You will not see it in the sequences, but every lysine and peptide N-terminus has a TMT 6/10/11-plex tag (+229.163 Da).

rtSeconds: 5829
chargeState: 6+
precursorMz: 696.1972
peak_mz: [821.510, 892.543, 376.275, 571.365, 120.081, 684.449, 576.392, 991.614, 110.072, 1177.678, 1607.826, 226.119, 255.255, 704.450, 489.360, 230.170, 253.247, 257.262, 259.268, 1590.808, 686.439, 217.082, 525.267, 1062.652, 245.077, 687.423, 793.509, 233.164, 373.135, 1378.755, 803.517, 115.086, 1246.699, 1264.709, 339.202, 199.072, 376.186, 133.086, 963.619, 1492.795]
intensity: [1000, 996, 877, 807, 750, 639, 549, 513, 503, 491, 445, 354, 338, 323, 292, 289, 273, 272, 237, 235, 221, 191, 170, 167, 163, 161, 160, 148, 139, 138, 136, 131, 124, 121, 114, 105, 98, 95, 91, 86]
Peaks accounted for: H immonium (110.072) | F immonium (120.081) | ES-H2O internal (199.072) | ES internal (217.082) | PQ internal (226.119) | cleaved tag (230.170) | DE internal (245.077) | PQL internal (339.202) | DEQ internal (373.135) | DFI internal (376.186) | y1 (376.275) | y2 (489.360) | PQLAD internal (525.267) | b3 (571.365) | y3 (576.392) | b4 (684.449) | y4-H2O (686.439) | y4-NH3 (687.423) | y4 (704.450) | a5 (793.509) | y5 (803.517) | b5 (821.510) | b6 (892.543) | a7 (963.619) | b7 (991.614) | b8 (1062.652) | b9 (1177.678) | b10-H2O (1246.699) | b10 (1264.709) | b11 (1378.755) | b12 (1492.795) | b13-NH3 (1590.808) | b13 (1607.826)
Possible identities: {"LLN[Deamidated]LHAVADSNNDPQLADFIESEFLDEQVQSIK": "95%"}
Formula: C179[13C]8H293N43[15N]2O62; Bonds covered: 16 of 32; From protein: Ferritin (KIW84_076769, A0A9D4W0Q4); Position in protein: 190-222; Stretches of unproven order: L1-N3, P14-Q28

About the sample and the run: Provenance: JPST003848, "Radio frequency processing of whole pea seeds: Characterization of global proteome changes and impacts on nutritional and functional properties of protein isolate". Organism(s): Lathyrus oleraceus subsp. oleraceus. Experimental condition: material: seed protein isolate. The proteins underwent trypsin digestion. The instrument in this experiment was Q Exactive.